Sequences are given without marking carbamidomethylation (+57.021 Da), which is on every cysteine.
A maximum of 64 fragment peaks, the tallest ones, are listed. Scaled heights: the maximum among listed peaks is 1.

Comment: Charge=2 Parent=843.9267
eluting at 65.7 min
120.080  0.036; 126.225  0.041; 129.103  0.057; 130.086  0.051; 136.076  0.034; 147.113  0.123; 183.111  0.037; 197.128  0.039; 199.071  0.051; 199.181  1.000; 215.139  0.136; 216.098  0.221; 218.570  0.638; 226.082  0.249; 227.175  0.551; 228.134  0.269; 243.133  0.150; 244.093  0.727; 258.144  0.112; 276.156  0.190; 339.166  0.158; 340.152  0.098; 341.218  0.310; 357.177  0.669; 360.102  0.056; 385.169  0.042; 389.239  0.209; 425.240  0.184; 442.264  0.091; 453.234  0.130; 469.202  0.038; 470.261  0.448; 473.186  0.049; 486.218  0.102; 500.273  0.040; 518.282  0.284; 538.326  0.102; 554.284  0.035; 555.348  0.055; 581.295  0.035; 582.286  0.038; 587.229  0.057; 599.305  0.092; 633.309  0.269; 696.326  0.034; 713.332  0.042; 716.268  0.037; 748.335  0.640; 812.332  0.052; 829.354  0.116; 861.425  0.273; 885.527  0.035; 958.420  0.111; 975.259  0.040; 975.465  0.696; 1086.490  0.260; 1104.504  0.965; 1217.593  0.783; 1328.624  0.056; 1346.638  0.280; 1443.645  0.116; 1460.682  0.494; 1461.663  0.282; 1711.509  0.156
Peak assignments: y_1-H2O 129.103; y_1-NH3 130.086; y_1 147.113; a_2 199.181; internal-EL-CO 215.139; internal-NE-CO 216.098; internal-NE-H2O 226.082; b_2 227.175; internal-LN 228.134; internal-EL 243.133; internal-NE 244.093; y_2-H2O 258.144; y_2 276.156; internal-LNE-H2O 339.166; b_3 341.218; internal-LNE 357.177; internal-DDE 360.102; y_3 389.239; a_4 442.264; b_4-NH3 453.234; b_4 470.261; internal-IDDE 473.186; internal-NELE 486.218; y_4-H2O 500.273; y_4 518.282; y_5 633.309; y_6 748.335; y_7 861.425; y_8 975.465; y_9-H2O 1086.490; y_9 1104.504; y_10 1217.593; y_11-H2O 1328.624; y_11 1346.638; y_12-NH3 1443.645; y_12 1460.682
Ranked matches: {"ILNELENIDDELEK": 0.99}
PTMs: none
Formula: C72H119N17O29
Calculated mass: 1685.8360 Da
Mass error: +1.7 ppm
Explained intensity: 81%
Bond coverage: 12 of 13
Protein match: Hulk, isoform F (hlk, E1JGY6)
Organism: Drosophila melanogaster
Order not fixed by the main ion series: none

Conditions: The sample under study is from Drosophila melanogaster. Sample conditions: material: flight muscle. Digestion was done with trypsin. Spectra were acquired by HCD fragmentation; the instrument was Q Exactive HF.